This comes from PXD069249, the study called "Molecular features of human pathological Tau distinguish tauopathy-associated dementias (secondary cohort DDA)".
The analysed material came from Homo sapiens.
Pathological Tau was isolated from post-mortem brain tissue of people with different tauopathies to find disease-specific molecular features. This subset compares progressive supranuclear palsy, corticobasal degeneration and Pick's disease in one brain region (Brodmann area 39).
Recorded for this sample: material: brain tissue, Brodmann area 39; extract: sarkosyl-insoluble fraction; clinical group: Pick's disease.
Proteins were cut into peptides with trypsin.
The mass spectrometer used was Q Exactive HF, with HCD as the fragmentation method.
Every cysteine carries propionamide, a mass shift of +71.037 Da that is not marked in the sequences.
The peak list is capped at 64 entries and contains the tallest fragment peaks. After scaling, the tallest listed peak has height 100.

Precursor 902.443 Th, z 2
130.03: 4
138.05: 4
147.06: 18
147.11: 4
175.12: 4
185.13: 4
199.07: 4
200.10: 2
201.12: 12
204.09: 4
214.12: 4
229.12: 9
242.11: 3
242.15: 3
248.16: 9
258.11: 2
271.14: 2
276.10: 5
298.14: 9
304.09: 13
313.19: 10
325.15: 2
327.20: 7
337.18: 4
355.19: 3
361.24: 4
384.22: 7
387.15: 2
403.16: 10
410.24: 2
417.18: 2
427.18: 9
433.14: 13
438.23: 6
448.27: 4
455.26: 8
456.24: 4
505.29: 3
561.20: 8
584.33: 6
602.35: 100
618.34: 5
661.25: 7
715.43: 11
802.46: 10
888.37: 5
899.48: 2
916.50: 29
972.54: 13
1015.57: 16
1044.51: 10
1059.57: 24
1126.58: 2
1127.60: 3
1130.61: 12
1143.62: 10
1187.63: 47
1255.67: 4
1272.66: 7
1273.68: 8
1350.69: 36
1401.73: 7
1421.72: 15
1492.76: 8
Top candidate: DICEEQVNSLPGSITK, 99%
Mods: only the fixed ones; Elemental formula: C75H126N20O29S; Calculated monoisotopic mass: 1802.8720 Da; Intensity explained: 52%; Bond coverage: 14 of 15; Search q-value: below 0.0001; Precursor neutral mass: 1802.871 Da; Stretches of unproven order: D1-I2
Labelled peaks: 147.11 (y1); 248.16 (y2); 361.24 (y3); 448.27 (y4); 505.29 (y5); 602.35 (y6); 715.43 (y7); 802.46 (y8); 916.50 (y9); 1015.57 (y10); 1143.62 (y11); 1272.66 (y12); 1401.73 (y13); 229.12 (b2); 403.16 (b3); 661.25 (b5); 888.37 (b7); 584.33 (y6-H2O); 899.48 (y9-NH3); 201.12 (a2); 214.12 (internal-VN); 242.11 (internal-PGS); 258.11 (internal-EQ); 276.10 (internal-CE-CO); 304.09 (internal-CE); 355.19 (internal-SLPG); 387.15 (internal-EEQ); 417.18 (internal-ICE); 433.14 (internal-CEE); 456.24 (internal-PGSIT); 561.20 (internal-CEEQ)
Further peaks fit a co-eluting peptide: ALQAAYGASAPSVTSAALR (2+), giving 175.12 (y1); 185.13 (b2); 313.19 (b3); 384.22 (b4); 455.26 (b5); 972.54 (y10); 1059.57 (y11); 1130.61 (y12); 1187.63 (y13); 1350.69 (y14); 1421.72 (y15); 1492.76 (y16)